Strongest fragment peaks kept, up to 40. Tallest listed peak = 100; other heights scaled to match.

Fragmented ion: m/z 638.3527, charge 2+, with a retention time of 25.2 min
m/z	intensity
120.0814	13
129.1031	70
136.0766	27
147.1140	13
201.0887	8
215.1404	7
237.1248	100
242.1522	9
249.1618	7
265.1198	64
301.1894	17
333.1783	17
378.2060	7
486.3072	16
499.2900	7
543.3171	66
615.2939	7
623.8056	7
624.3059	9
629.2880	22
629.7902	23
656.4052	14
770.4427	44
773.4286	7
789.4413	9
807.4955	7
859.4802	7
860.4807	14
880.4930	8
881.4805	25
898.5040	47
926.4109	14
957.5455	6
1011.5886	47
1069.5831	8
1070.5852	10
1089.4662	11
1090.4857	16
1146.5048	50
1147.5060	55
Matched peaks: 147.11 [y1] | 333.18 [y3] | 543.32 [y5] | 656.41 [y6] | 770.44 [y7] | 898.50 [y8] | 1011.59 [y9] | 265.12 [b2] | 378.21 [b3] | 129.10 [y1-H2O] | 880.49 [y8-H2O] | 881.48 [y8-NH3] | 237.12 [a2] | 242.15 [int IQ] | 136.08 [imm. Y]
Putative IDs:
1. TYIQNLPIGEK - confident
Calculated mass: 1274.6871 Da | Precursor error: +3.0 ppm | Precursor neutral mass: 1274.691 Da

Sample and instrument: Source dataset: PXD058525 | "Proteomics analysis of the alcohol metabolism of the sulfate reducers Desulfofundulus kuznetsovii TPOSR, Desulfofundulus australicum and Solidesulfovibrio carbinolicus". The sample: material: cells; genotype: wild type; treatment: electron donor: ethanol; dose: 20 mM; medium: sulfate basal medium with cobalt and vitamin B12; time: mid-exponential phase. The digestion used trypsin. Instrument: Orbitrap Exploris 480; fragmentation: HCD.